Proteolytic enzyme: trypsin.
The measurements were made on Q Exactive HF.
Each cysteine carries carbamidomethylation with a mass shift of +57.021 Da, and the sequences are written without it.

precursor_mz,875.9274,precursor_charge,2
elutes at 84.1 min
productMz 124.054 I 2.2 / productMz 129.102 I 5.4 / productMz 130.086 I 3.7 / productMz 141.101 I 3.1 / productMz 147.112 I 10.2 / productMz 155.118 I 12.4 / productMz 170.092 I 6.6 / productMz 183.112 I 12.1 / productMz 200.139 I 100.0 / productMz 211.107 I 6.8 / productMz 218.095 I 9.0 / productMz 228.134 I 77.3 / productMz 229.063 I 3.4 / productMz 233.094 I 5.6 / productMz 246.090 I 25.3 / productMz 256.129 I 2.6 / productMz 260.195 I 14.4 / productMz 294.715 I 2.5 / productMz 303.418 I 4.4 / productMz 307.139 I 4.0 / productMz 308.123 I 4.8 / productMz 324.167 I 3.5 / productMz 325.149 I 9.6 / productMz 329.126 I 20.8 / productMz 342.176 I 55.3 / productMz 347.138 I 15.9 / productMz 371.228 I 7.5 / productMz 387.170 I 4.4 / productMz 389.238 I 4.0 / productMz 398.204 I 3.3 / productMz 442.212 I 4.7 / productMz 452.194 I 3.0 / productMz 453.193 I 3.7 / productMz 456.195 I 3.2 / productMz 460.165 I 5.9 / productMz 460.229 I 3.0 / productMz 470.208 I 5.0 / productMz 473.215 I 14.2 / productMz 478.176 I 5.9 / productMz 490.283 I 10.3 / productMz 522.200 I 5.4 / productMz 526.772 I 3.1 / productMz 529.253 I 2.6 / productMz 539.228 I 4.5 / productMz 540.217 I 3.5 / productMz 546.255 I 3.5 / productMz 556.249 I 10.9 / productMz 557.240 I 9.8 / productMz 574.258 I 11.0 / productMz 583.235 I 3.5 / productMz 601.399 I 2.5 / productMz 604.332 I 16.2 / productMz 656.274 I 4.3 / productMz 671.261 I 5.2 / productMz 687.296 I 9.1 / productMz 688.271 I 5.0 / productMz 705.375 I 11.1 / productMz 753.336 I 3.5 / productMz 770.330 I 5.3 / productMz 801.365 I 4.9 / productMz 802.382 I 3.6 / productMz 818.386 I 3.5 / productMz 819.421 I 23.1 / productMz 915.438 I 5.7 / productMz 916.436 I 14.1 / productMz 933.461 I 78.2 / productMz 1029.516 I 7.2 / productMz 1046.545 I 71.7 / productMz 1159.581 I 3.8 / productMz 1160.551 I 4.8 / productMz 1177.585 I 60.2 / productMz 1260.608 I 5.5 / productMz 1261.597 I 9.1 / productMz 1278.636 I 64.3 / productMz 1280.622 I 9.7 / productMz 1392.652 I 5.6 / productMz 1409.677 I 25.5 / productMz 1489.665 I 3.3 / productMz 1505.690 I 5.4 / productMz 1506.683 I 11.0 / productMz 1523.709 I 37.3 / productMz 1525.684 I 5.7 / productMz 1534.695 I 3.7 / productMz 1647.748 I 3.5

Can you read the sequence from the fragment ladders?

Precursor m/z = 875.9274, charge = 2+, neutral mass = 1749.840 Da.

y series (read from the C-terminus; start 19.018, water plus a proton):
y1 147.112: +128.094 = K
y2 260.195: +113.083 = L/I
y3 389.238: +129.043 = E
y4 490.283: +101.045 = T
y5 604.332: +114.049 = N
y6 705.375: +101.043 = T
y7 819.421: +114.046 = N
y8 933.461: +114.040 = N
y9 1046.545: +113.084 = L/I
y10 1177.585: +131.040 = M
y11 1278.636: +101.051 = T
y12 1409.677: +131.041 = M
y13 1523.709: +114.032 = N
From the end of the y ladder to the whole peptide (MH+): 227.14 = a gap that fits A + R, or L/I + N, or Q + V (order open)

b series, N-terminal residue first, counted from a proton (1.007):
b2 228.134: +227.127 = a gap that fits A + R, or L/I + N, or Q + V (order open)
b3 342.176: +114.042 = N
b4 473.215: +131.039 = M
b5 574.258: +101.043 = T
b7 818.386: +244.128 = a gap that fits F + P, or L/I + M (order open)

Putting the steps together: [227.127]NMTMLNNTNTELK. This is not a full sequence. Leu and Ile weigh the same, so both are written L.

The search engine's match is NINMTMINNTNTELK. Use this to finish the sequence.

The gap of 227.127 is NI, calculated 227.127.
Whole peptide: calculated 1749.839 Da, measured 1749.840.

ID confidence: 99%
Peak identities:
200.14 a2
933.46 y8
228.13 b2
1046.55 y9
1278.64 y11
1177.59 y10
342.18 b3
1523.71 y13
1409.68 y12
246.09 internal NM
819.42 y7
329.13 internal NMT-H2O
604.33 y5
347.14 internal NMT
260.20 y2
473.22 b4
916.44 y8-NH3
705.38 y6
1506.68 y13-NH3
574.26 b5
556.25 b5-H2O
490.28 y4
147.11 y1
557.24 b5-NH3
325.15 b3-NH3
687.30 b6-H2O
1261.60 y11-NH3
218.10 internal NM-CO
371.23 y3-H2O
1029.52 y9-NH3
211.11 b2-NH3
478.18 internal NMTM
915.44 y8-H2O
1392.65 y12-NH3
233.09 internal MT
1260.61 y11-H2O
129.10 y1-H2O
1505.69 y13-H2O
688.27 b6-NH3
801.37 b7-NH3
1160.55 y10-NH3
389.24 y3
1159.58 y10-H2O
130.09 y1-NH3
802.38 y7-NH3
324.17 b3-H2O
818.39 b7
456.20 b4-NH3